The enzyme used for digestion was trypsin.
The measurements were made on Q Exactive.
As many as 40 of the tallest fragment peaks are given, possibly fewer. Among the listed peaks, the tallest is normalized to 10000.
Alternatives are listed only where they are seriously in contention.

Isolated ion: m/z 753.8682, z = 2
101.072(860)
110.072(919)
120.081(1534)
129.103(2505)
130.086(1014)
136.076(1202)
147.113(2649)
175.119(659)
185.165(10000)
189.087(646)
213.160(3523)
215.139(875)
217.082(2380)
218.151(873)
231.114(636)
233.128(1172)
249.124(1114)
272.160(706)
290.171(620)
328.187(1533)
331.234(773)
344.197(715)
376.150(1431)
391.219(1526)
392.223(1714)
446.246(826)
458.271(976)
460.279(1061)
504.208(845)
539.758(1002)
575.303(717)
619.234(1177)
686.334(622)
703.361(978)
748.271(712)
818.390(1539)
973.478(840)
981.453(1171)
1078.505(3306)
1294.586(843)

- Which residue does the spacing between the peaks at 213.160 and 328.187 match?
  The gap comes to 115.027. The residue that fits is aspartate (D), residue mass 115.027.

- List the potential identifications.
  IVDTPYDQDELAK - very strong, 99%

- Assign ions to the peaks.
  {"101.072": "immonium Q", "129.103": "y1-H2O", "130.086": "y1-NH3", "136.076": "immonium Y", "147.113": "y1", "185.165": "a2", "189.087": "DT-CO internal", "213.160": "b2", "217.082": "DT internal", "218.151": "y2", "328.187": "b3", "331.234": "y3", "376.150": "PYD internal", "460.279": "y4", "504.208": "PYDQ internal", "539.758": "y9++", "575.303": "y5", "619.234": "PYDQD internal", "686.334": "y6-NH3", "703.361": "y6", "818.390": "y7", "981.453": "y8", "1078.505": "y9", "1294.586": "y11"}

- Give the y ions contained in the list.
  y1, y2, y3, y4, y5, y6, y7, y8, y9 and y11.